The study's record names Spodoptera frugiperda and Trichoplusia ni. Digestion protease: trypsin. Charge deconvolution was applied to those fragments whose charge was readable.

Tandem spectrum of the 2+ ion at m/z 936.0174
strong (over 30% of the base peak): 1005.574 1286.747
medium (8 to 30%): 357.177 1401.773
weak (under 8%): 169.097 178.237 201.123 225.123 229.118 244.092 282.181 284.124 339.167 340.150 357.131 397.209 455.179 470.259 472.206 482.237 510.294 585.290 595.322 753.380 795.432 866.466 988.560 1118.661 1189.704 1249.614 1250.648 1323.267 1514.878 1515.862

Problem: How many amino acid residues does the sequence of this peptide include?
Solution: 17 residues long.

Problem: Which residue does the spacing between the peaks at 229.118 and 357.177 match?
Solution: The distance between the peaks is 128.059, which fits the residue mass of glutamine (Q), 128.059.

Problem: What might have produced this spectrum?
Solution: LDQLDPALPITVLYGSR (prob. 99%)

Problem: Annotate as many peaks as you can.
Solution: internal PA = 169.097, a2 = 201.123, b2 = 229.118, internal DQ = 244.092, internal PAL = 282.181, internal DPA = 284.124, b3-H2O = 339.167, b3-NH3 = 340.150, b3 = 357.177, internal LDPA = 397.209, b4 = 470.259, internal DQLD = 472.206, y4 = 482.237, b5 = 585.290, y5 = 595.322, b7 = 753.380, y7 = 795.432, b8 = 866.466, y9-NH3 = 988.560, y9 = 1005.574, y10 = 1118.661, y11 = 1189.704, y12 = 1286.747, y13 = 1401.773, y14 = 1514.878

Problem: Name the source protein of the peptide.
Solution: 1-acylglycerol-3-phosphate O-acyltransferase ABHD5 (LOC113503193, A0A7E5WKH5, Trichoplusia ni), residues 317 to 333.